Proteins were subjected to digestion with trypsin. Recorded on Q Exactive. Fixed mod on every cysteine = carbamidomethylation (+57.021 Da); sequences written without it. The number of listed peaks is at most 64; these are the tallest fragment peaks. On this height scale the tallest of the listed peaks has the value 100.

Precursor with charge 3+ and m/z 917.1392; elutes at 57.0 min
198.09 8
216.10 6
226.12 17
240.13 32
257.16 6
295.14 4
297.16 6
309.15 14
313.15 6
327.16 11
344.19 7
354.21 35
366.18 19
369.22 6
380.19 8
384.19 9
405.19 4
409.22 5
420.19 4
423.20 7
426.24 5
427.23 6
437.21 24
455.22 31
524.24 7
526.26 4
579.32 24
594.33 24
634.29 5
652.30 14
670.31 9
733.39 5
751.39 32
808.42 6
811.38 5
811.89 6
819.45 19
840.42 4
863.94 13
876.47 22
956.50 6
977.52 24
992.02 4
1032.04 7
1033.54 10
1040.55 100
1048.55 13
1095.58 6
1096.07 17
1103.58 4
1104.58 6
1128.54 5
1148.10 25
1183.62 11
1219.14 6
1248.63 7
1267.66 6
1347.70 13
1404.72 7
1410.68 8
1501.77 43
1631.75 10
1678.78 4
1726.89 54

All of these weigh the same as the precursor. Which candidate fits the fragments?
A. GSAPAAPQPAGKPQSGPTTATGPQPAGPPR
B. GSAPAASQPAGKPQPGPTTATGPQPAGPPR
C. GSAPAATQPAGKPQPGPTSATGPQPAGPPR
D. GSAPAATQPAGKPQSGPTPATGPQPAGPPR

Option: B; peptide: GSAPAASQPAGKPQPGPTTATGPQPAGPPR. Tally of matched b and y ions: 18 for A, 26 for B, 17 for C and 17 for D.

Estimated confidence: very high, 99%
Fragment assignments:
* 198.09 = b3-H2O
* 216.10 = b3
* 226.12 = int QP
* 240.13 = int APA
* 257.16 = int AGK
* 295.14 = b4-H2O
* 297.16 = int QPA
* 313.15 = b4
* 327.16 = int SAPA
* 354.21 = int KPQ
* 366.18 = b5-H2O
* 369.22 = y3
* 380.19 = int PQPG
* 384.19 = b5
* 409.22 = y4-NH3
* 426.24 = y4
* 427.23 = a6
* 437.21 = b6-H2O
* 455.22 = b6
* 524.24 = b7-H2O
* 579.32 = int PAGKPQ
* 594.33 = y6
* 652.30 = b8-H2O
* 670.31 = b8
* 751.39 = y16(2+)
* 819.45 = y8
* 863.94 = y18(2+)
* 876.47 = y9
* 956.50 = y20(2+)
* 977.52 = y10
* 992.02 = y21(2+)
* 1032.04 = y22-NH3(2+)
* 1040.55 = y22(2+)
* 1048.55 = y11
* 1095.58 = y23-H2O(2+)
* 1096.07 = y23-NH3(2+)
* 1104.58 = y23(2+)
* 1148.10 = y24(2+)
* 1183.62 = y25(2+)
* 1248.63 = b14
* 1267.66 = y27(2+)
* 1347.70 = y14
* 1404.72 = y15
* 1501.77 = y16
* 1726.89 = y18